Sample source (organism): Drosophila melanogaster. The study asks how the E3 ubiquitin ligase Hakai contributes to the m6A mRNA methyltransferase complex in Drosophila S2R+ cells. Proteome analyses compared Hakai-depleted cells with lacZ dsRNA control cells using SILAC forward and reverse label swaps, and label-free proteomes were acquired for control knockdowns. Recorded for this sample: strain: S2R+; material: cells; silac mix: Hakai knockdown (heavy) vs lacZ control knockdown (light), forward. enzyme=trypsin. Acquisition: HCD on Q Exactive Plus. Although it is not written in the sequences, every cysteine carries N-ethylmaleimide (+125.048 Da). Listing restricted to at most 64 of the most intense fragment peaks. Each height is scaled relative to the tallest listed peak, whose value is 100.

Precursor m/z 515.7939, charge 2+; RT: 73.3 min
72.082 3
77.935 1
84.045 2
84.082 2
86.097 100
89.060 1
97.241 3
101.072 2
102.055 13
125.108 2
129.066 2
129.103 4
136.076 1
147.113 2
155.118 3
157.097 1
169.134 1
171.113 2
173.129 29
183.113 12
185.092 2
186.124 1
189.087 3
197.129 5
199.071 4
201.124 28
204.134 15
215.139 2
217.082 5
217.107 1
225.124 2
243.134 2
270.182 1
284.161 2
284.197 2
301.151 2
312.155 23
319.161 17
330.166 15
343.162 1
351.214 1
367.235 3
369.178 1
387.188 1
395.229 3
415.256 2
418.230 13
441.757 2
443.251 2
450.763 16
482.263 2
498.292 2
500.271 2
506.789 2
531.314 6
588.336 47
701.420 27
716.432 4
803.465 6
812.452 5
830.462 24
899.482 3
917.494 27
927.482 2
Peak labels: 147.11 -> y1, 204.13 -> y2, 319.16 -> y3, 418.23 -> y4, 531.31 -> y5, 588.34 -> y6, 701.42 -> y7, 351.21 -> y7^2, 830.46 -> y8, 917.49 -> y9, 201.12 -> b2, 330.17 -> b3, 443.25 -> b4, 500.27 -> b5, 129.10 -> y1-H2O, 186.12 -> y2-H2O, 301.15 -> y3-H2O, 812.45 -> y8-H2O, 899.48 -> y9-H2O, 183.11 -> b2-H2O, 312.16 -> b3-H2O, 482.26 -> b5-H2O, 173.13 -> a2, 415.26 -> a4, 506.79 -> p-H2O^2, 171.11 -> LG internal, 189.09 -> SE-CO internal, 199.07 -> SE-H2O internal, 215.14 -> EL-CO internal, 217.08 -> SE internal, 225.12 -> EL-H2O internal, 243.13 -> EL internal, 270.18 -> GLV internal, 284.20 -> LGL internal, 387.19 -> SELG internal, 72.08 -> imm V, 84.05 -> imm E-H2O, 84.08 -> imm K-NH3, 86.10 -> imm L/I, 102.06 -> imm E
Proposed peptides:
1. LSELGLVDGK [very strong, 99%]
Molecular formula: C45H79N11O16 | Intensity explained: 87% | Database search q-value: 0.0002 | Organism: Drosophila melanogaster | Precursor neutral mass: 1029.573 Da | Stretches of unproven order: none